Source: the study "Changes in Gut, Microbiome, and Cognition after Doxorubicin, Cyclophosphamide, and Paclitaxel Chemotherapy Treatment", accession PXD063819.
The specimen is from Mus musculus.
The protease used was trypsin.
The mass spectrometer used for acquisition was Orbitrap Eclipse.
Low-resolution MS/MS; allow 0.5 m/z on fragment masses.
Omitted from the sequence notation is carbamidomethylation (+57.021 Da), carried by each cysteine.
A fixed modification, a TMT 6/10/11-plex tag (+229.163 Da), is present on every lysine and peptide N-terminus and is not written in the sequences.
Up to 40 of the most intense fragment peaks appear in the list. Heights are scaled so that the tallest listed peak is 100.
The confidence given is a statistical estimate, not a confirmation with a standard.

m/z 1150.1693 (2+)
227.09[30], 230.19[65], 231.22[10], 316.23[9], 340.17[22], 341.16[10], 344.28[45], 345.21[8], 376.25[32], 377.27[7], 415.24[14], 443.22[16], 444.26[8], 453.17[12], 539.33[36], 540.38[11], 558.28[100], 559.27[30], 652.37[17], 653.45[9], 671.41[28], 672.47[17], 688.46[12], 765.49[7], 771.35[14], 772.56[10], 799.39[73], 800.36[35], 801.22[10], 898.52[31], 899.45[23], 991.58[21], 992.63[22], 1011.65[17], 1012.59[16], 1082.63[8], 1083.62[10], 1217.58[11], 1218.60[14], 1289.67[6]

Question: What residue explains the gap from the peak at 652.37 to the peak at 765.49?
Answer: Subtraction gives 113.12, which matches the residue mass of leucine or isoleucine (L/I) (113.08).

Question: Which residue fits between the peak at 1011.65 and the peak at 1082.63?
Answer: They sit 70.98 apart, and that matches alanine (A) (residue mass 71.04).

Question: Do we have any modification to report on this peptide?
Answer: No modifications to list.

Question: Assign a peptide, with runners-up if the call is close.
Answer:
1. NVDLQVLAPEPELLYK, confident

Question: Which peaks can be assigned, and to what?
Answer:
  376.25 y1
  539.33 y2
  652.37 y3
  765.49 y4
  991.58 y6
  1217.58 y8
  344.28 b1
  443.22 b2
  558.28 b3
  671.41 b4
  799.39 b5
  898.52 b6
  1011.65 b7
  1082.63 b8
  316.23 a1
  415.24 a2
  771.35 a5
  377.27 y1 isotope
  540.38 y2 isotope
  559.27 b3 isotope
  800.36 b5 isotope
  899.45 b6 isotope

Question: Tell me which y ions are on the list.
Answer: y1, y2, y3, y4, y6 and y8.